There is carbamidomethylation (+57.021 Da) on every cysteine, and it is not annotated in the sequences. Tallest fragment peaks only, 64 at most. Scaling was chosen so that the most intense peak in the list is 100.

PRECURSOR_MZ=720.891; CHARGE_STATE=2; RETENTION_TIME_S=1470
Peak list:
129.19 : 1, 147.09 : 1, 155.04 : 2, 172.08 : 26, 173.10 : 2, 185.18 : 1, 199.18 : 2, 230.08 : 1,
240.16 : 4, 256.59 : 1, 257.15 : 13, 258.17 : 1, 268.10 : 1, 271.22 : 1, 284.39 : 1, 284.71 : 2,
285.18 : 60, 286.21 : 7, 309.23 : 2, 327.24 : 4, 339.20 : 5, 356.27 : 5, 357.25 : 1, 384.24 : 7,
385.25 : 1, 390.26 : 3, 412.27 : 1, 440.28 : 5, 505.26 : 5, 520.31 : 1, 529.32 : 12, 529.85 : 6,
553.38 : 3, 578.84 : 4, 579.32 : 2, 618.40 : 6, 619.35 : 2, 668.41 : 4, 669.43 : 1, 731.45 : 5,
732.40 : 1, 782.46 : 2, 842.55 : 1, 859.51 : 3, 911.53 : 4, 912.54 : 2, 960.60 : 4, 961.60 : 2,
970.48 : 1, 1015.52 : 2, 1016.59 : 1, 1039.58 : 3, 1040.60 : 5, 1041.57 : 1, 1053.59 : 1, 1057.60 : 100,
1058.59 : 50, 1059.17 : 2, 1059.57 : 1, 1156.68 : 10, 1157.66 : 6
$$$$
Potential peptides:
#1 GNIVPTQIIDNEK, probability 0.99
PTMs: none; Elemental formula: C62H105N17O22; Calculated monoisotopic mass: 1439.7620 Da; Share of listed intensity explained: 80%; Backbone bonds with an ion: 9 of 12; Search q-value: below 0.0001; Protein match: Uncharacterized protein (Nmar_1179, A9A5S0); Taxon: Nitrosopumilus maritimus; Residues the ladder does not order: G1-N2, N11-K13
Marked peaks:
  390.26 y3 +NEK
  505.26 y4 +D
  618.40 y5 +I
  731.45 y6 +I
  859.51 y7 +Q
  960.60 y8 +T
  1057.60 y9 +P
  529.32 y9^2
  1156.68 y10 +V
  578.84 y10^2
  172.08 b2 +GN
  285.18 b3 +I
  384.24 b4 +V
  1039.58 y9-H2O
  1040.60 y9-NH3
  257.15 a3
  356.27 a4
  385.25 b4 iso1
  619.35 y5 iso1
  732.40 y6 iso1
  961.60 y8 iso1
  1041.57 y9-NH3 iso1
  1058.59 y9 iso1
  1157.66 y10 iso1

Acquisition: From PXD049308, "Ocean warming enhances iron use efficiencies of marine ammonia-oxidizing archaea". Organism of origin: Nitrosopumilus maritimus SCM1. Conditions of this sample: strain: SCM1; material: whole cells; medium: trace metal clean medium with 1 mM ammonia. Proteolysis was carried out with trypsin. The instrument used was Orbitrap Fusion. Low-resolution MS/MS; allow 0.5 m/z on fragment masses.